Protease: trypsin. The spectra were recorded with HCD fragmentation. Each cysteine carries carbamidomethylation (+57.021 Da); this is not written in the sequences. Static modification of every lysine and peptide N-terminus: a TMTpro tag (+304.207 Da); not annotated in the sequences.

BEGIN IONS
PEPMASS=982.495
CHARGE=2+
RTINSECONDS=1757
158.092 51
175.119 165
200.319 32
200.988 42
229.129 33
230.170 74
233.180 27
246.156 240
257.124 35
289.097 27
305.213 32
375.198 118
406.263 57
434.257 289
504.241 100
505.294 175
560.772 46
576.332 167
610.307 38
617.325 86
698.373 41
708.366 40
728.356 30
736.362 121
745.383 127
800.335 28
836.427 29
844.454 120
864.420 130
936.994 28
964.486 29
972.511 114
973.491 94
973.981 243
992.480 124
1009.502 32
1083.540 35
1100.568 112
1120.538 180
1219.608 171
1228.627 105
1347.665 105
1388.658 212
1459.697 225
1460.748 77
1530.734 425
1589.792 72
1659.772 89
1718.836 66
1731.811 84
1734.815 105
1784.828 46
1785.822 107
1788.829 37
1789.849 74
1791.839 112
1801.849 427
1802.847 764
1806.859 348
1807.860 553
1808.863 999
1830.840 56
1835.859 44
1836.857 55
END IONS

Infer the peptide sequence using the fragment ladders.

The precursor is at m/z 982.495, its charge is 2+, and its neutral mass is 1962.975 Da.

y ladder from the C-terminus, baseline water + proton = 19.018:
y1 175.119: +156.101 = R
y2 246.156: +71.037 = A
y3 375.198: +129.042 = E
y4 504.241: +129.043 = E
y5 617.325: +113.084 = L/I
y6 745.383: +128.058 = Q
y7 844.454: +99.071 = V
y8 972.511: +128.057 = Q
y9 1100.568: +128.057 = Q
y10 1228.627: +128.059 = Q
y11 1388.658: +160.031 = C(+57.02)
y12 1459.697: +71.039 = A
y13 1530.734: +71.037 = A
Spacing between the final y ion and MH+: 433.25 = E with the terminal +304.21

Here is the b series, read from the N-terminus and starting from a proton (1.007):
b1 434.257: +433.250 = E with the terminal +304.21
b2 505.294: +71.037 = A
b3 576.332: +71.038 = A
b4 736.362: +160.030 = C(+57.02)
b5 864.420: +128.058 = Q
b6 992.480: +128.060 = Q
b7 1120.538: +128.058 = Q
b8 1219.608: +99.070 = V
b9 1347.665: +128.057 = Q
b10 1460.748: +113.083 = L/I
b11 1589.792: +129.044 = E
b12 1718.836: +129.044 = E
The whole peptide (MH+ - H2O) lies 227.14 above the last b ion, matching maybe A + R, or L/I + N, or Q + V; order not shown

Assigned peptide EAACQQQVQIEEAR, theoretical mass 1962.975 Da. These steps cannot tell L from I.

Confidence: very strong
Ion assignments: 158.092 y1-NH3; 175.119 y1; 229.129 y2-NH3; 246.156 y2; 257.124 int. QQ; 289.097 int. CQ; 305.213 tag ion; 375.198 y3; 406.263 a1; 434.257 b1; 504.241 y4; 505.294 b2; 576.332 b3; 617.325 y5; 708.366 a4; 728.356 y6-NH3; 736.362 b4; 745.383 y6; 836.427 a5; 844.454 y7; 864.420 b5; 964.486 a6; 972.511 y8; 973.491 p-H2O 2+; 973.981 p-NH3 2+; 992.480 b6; 1083.540 y9-NH3; 1100.568 y9; 1120.538 b7; 1219.608 b8; 1228.627 y10; 1347.665 b9; 1388.658 y11; 1459.697 y12; 1460.748 b10; 1530.734 y13; 1589.792 b11; 1718.836 b12